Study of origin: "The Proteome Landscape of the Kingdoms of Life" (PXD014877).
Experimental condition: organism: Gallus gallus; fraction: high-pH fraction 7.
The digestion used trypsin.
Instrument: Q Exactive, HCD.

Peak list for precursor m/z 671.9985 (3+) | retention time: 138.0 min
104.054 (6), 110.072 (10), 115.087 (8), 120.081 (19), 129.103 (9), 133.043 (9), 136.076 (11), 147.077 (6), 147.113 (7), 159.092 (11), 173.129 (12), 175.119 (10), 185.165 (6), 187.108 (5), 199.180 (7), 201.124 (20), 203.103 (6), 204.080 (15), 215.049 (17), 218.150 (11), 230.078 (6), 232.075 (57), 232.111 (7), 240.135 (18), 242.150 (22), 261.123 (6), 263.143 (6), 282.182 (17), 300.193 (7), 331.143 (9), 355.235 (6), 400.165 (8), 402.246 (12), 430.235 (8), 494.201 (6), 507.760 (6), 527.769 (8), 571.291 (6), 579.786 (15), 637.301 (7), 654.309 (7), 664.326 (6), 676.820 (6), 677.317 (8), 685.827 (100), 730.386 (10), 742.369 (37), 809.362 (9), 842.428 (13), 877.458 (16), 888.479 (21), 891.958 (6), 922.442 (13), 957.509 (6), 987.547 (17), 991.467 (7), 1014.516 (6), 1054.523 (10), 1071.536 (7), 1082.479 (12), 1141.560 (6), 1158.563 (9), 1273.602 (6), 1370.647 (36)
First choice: AC[Carbamidomethyl]VSILPDSGHFNVDNIR
Posterior probability: 0.99
Chemical formula: C86H136N26O28S
Calculated monoisotopic mass: 2012.9738 Da
Precursor error: -0.1 ppm
Explained intensity: 63%
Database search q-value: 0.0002
From protein: T-complex protein 1 subunit theta (CCT8, Q6EE31)
Measured neutral mass: 2012.974 Da
Termini: one end was not made by the enzyme
Order not fixed by the main ion series: A1-C2, S4-I5, N13-D15, N16-I17
Fragment assignments: 110.072 -> immonium H, 120.081 -> immonium F, 133.043 -> immonium C(cam), 173.129 -> int(SI-CO), 175.119 -> y1+, 187.108 -> int(VS), 201.124 -> int(SI), 204.080 -> a2+, 230.078 -> int(DN), 232.075 -> b2+, 282.182 -> int(VSI-H2O), 300.193 -> int(VSI), 331.143 -> b3+, 400.165 -> b4-H2O+, 402.246 -> y3+, 494.201 -> int(PDSGH), 507.760 -> y8++, 579.786 -> y10++, 637.301 -> y11++, 676.820 -> y12-H2O++, 677.317 -> y12-NH3++, 685.827 -> y12++, 730.386 -> y6+, 742.369 -> y13++, 842.428 -> y15++, 877.458 -> y7+, 891.958 -> y16++, 1014.516 -> y8+, 1071.536 -> y9+, 1158.563 -> y10+, 1273.602 -> y11+, 1370.647 -> y12+